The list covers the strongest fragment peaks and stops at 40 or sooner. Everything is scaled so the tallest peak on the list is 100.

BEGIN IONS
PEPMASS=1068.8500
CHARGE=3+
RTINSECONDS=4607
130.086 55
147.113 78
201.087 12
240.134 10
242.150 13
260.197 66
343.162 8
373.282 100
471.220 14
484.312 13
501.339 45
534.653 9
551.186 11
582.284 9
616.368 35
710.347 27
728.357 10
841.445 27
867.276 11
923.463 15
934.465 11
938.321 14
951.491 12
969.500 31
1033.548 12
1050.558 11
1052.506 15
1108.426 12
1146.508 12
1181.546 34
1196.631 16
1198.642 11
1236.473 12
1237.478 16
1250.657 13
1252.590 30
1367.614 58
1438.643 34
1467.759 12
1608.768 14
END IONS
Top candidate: EKNDLQLQVQAEAEGLADAEERC(triox)DQLIK, 85%; other, 15%
Modified residues: trioxidation on C23 | Precursor error: +0.9 ppm | Bonds covered: 17 of 27 | Species: Mus musculus | Neutral mass: 3203.528 Da
Fragment assignments: y3 373.282, y1 147.113, y2 260.197, y11 1367.614, y1-17 130.086, y4 501.339, y5 616.368, y9 1181.546, y12 1438.643, b8 969.500, y10 1252.590, b7 841.445, b6-18 710.347, b10 1196.631, y8 1052.506, y7 923.463, y14 1608.768, NDLQ internal 471.220, y4-17 484.312, LQ internal 242.150, b13 1467.759, AE internal 201.087, b8-18 951.491, b9-18 1050.558, RC(triox)DQ internal 551.186, b6 728.357, b2-18 240.134, b5-18 582.284, NDL internal 343.162

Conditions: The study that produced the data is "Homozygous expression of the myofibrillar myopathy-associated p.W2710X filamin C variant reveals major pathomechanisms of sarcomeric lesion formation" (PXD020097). The origin of the sample is Mus musculus. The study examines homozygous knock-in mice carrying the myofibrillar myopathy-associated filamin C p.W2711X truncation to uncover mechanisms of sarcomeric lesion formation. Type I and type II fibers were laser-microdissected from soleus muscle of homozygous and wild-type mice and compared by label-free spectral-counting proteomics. Proteolytic enzyme: trypsin. Instrument: Q Exactive.